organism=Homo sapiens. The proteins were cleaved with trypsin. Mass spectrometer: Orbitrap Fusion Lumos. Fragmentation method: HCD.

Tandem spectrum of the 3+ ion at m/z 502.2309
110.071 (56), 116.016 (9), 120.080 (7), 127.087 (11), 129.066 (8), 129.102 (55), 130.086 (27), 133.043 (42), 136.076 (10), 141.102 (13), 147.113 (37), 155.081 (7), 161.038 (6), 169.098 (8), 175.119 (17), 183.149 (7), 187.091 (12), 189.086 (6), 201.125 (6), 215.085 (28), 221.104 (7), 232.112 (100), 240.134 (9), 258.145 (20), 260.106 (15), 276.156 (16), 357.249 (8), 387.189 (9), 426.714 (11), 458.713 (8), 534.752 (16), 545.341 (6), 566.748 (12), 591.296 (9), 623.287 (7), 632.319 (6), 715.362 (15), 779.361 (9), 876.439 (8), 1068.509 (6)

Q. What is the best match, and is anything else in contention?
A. C[+57.0215]VISEHM[+15.9949]QVEEK (secure, 99%)

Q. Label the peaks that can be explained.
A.
y1 147.113
y2 276.156
y5 632.319
y6 779.361
y7++ 458.713
y9++ 566.748
y10++ 623.287
b2 260.106
y1-H2O 129.102
y1-NH3 130.086
y2-H2O 258.145
y3-H2O 387.189
y6-CH4SO 715.362
y7-CH4SO++ 426.714
y9-CH4SO++ 534.752
y10-CH4SO++ 591.296
a1 133.043
a2 232.112
int IS 201.125
immonium H 110.071

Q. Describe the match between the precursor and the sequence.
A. The error is +0.7 ppm relative to the theoretical m/z of 502.2305.